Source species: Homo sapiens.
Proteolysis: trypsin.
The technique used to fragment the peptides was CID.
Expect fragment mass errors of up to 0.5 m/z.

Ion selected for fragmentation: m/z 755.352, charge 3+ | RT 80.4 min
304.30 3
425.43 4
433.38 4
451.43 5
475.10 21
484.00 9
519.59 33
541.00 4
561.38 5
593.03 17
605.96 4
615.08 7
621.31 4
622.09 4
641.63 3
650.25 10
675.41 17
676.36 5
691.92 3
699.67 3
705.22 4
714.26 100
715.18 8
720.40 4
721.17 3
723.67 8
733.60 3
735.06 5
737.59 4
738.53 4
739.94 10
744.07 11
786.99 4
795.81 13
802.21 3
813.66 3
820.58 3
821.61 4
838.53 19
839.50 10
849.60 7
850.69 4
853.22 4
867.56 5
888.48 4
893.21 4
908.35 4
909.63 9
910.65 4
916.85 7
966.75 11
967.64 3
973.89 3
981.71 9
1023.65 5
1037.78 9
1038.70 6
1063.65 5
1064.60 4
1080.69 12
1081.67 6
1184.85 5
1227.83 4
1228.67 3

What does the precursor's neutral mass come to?
2263.034 Da; that is (m/z − 1.00728) times 3.

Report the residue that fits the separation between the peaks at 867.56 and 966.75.
Gap 99.19: valine (V), residue mass 99.07.

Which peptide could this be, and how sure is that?
- [TMTpro]-DC[Carbamidomethyl]WTVAFGNAYNQEER	near certain, 99%

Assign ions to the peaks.
y2 = 304.30, y3 = 433.38, y4 = 561.38, y5 = 675.41, y6 = 838.53, y7 = 909.63, y8 = 1023.65, y9 = 1080.69, y9(2+) = 541.00, y10 = 1227.83, y11(2+) = 650.25, y12(2+) = 699.67, b4 = 867.56, b5 = 966.75, b5(2+) = 484.00, b6 = 1037.78, b6(2+) = 519.59, b7 = 1184.85, b7(2+) = 593.03, b10(2+) = 714.26, b11(2+) = 795.81, y6-H2O = 820.58, y9-NH3 = 1063.65, b4-H2O = 849.60, y5 isotope = 676.36, y6 isotope = 839.50, b4-H2O isotope = 850.69, y7 isotope = 910.65, b5 isotope = 967.64, b6 isotope = 1038.70, y9 isotope = 1081.67, y10 isotope = 1228.67

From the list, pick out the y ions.
y2, y3, y4, y5, y6, y7, y8, y9, y10, y11 and y12.